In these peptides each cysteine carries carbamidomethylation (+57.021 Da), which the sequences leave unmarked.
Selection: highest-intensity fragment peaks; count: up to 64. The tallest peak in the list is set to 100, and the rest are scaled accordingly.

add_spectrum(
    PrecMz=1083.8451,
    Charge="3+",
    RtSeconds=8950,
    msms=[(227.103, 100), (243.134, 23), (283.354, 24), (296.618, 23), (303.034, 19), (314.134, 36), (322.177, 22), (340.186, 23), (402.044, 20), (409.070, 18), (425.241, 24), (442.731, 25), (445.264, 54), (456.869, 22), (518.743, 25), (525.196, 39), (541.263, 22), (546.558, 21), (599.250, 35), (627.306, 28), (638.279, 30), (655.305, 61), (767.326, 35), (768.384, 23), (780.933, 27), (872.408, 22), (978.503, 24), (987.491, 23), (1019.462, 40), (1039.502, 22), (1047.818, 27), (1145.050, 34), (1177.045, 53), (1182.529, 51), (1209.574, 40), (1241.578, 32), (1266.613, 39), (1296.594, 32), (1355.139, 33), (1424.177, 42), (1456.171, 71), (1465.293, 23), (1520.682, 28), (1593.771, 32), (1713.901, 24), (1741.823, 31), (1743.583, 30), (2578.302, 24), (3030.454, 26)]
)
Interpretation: LPESNNLEEFWENLLNGVDM[+15.9949]VTEDNRR
Confidence: 90%
Molecular formula: C138H213N39O50S
Monoisotopic mass: 3248.5044 Da
Precursor mass error: +2.8 ppm
Intensity explained: 36%
Cleavages seen: 7 of 26
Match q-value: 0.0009
Residues whose order the peaks leave open: L1-E3, S4-N5, E9-D19, M20-D24, N25-R27
Matched peaks: 314.134: PES internal, 322.177: b3-H2O, 340.186: b3, 445.264: y3, 518.743: y8++, 541.263: b5, 627.306: a6, 638.279: b6-NH3, 655.305: b6, 768.384: b7, 872.408: y7-NH3, 1019.462: y8-NH3, 1145.050: y19-CH4SO++, 1177.045: y19++, 1209.574: y20-CH4SO++, 1241.578: y20++, 1355.139: y22++

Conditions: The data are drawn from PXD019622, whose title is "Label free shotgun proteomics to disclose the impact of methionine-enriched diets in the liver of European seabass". Source species: Dicentrarchus labrax. Experimental condition: material: liver; time: 85 days of feeding. Proteins were proteolysed with trypsin. The mass spectrometer was Q Exactive.